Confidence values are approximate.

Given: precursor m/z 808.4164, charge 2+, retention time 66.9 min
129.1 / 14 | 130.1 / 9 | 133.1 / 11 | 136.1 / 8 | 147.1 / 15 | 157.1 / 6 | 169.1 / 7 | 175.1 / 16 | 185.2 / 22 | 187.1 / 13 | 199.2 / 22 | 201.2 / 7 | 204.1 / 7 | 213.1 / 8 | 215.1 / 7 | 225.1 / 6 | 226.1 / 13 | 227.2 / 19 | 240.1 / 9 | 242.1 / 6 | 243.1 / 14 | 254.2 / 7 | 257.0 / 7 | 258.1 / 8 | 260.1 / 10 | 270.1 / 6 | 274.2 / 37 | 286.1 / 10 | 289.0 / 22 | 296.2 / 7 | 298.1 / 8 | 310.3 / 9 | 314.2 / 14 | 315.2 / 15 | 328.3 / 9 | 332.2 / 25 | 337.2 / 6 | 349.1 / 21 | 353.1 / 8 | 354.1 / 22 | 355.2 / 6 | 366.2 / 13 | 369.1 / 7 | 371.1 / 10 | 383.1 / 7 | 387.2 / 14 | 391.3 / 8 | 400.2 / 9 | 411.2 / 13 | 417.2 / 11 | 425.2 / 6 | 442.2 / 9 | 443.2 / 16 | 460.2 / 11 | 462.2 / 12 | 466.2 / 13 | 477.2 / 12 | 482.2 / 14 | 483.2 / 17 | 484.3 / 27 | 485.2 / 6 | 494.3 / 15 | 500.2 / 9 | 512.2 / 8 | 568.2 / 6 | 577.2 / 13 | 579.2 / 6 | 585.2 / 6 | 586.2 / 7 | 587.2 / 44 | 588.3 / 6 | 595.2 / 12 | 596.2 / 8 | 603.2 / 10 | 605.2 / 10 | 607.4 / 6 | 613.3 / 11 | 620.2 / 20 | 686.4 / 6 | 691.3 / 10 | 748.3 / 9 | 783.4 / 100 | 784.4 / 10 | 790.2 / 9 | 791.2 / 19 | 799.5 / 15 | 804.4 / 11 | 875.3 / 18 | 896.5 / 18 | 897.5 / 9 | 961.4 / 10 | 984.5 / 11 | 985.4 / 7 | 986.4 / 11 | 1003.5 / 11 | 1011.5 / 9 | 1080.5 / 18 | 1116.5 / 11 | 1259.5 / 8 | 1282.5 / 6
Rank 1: QNQELQALNDAMLK
Posterior probability: 90%
Molecular formula: C67H114N20O24S
Explained intensity: 25%
Bonds covered: 12 of 13
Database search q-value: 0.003
Protein match: Uncharacterized protein (SPN3US_0202, G5DEU5)
Organism: Salmonella phage
Precursor neutral mass: 1614.818 Da
Order taken from the database: Q1-N2
Assignments: b3-NH3 at 354.1, y8 at 875.3, b4-NH3 at 483.2, y1 at 147.1, precursor-H2O²⁺ at 799.5, b2 at 243.1, y1-H2O at 129.1, b4-H2O at 482.2, b2-NH3 at 226.1, y5 at 577.2, y4 at 462.2, b5-H2O at 595.2, y10 at 1116.5, y9 at 1003.5, y7 at 804.4, b5 at 613.3, y2 at 260.1, b3 at 371.1, y6 at 691.3, b4 at 500.2, b3-H2O at 353.1, y3 at 391.3, a2 at 215.1, b2-H2O at 225.1, b3-NH3+i at 355.2, a5 at 585.2, y2-H2O at 242.1

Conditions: The sample is from Salmonella phage SPN3US. Sample details: material: cells; medium: M9CA medium with glucose. The enzyme used for digestion was trypsin. For these measurements the instrument was Orbitrap Fusion Lumos. Expect fragment mass errors of up to 0.5 m/z.